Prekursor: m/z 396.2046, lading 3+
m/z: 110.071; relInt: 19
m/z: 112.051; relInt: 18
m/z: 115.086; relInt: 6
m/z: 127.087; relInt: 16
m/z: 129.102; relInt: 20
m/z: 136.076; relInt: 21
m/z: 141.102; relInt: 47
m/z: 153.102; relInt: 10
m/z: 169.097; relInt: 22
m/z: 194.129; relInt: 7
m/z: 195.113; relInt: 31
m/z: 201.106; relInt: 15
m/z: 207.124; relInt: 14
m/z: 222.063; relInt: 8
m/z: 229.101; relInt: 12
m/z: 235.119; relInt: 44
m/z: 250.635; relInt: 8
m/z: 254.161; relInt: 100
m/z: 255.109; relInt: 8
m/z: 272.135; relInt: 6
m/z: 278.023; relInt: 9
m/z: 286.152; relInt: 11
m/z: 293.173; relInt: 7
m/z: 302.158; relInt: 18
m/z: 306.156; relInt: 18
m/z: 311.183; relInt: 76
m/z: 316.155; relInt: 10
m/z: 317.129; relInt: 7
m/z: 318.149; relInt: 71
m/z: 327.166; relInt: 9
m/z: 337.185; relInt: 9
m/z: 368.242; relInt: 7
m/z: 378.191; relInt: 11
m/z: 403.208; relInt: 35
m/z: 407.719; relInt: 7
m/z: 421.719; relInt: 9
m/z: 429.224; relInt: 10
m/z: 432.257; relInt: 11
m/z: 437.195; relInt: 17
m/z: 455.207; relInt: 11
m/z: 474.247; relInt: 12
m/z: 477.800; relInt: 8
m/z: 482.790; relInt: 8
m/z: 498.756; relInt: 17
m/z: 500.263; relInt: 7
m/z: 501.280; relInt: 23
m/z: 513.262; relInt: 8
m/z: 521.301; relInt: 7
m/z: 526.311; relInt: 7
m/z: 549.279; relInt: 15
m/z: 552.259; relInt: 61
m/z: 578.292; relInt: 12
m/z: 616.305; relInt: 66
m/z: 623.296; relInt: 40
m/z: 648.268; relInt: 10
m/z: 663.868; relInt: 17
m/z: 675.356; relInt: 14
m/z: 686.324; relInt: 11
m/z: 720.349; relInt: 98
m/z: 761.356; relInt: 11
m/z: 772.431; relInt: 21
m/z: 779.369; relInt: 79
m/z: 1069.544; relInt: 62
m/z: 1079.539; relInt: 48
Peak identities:
y5: 501.28
y6 +D: 616.31
y7 +Y: 779.37
b2 +RP: 254.16
b3 +G: 311.18
b5(2+) +PY: 286.15
b6 +D: 686.32
b7(2+) +R: 421.72
b9(2+) +PG: 498.76
b10(2+) +T: 549.28
y4-18: 327.17
y7-18: 761.36
b3-18: 293.17
b10-18: 1079.54
immonium Y: 136.08
Best hit: RPGPYDRPGTA
Chance of being right: 0.99
Precursor mass error: +2.4 ppm; Share of listed intensity explained: 35%; Backbone bonds with an ion: 8 of 10; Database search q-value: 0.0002; From protein: Heterogeneous nuclear ribonucleoprotein F (HNRNPF, P52597); Residues: 206-216; Species: Homo sapiens; Residues whose order the peaks leave open: R1-P2, P8-G9
Probable co-eluting peptide: APAPHPMA (2+, m/z 396.20): b2 169.10, y3 318.15, b4 337.19, y4 455.21, b5 474.25, y5 552.26, y6 623.30, y7 720.35

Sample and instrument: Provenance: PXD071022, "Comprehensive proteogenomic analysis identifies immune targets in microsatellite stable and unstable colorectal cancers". Sample source (organism): Homo sapiens. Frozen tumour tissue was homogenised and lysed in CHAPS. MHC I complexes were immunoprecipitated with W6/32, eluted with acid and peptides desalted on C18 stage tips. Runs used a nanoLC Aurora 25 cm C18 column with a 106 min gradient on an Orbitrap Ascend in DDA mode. Undigested sample; no protease applied. Data acquired on Orbitrap Ascend.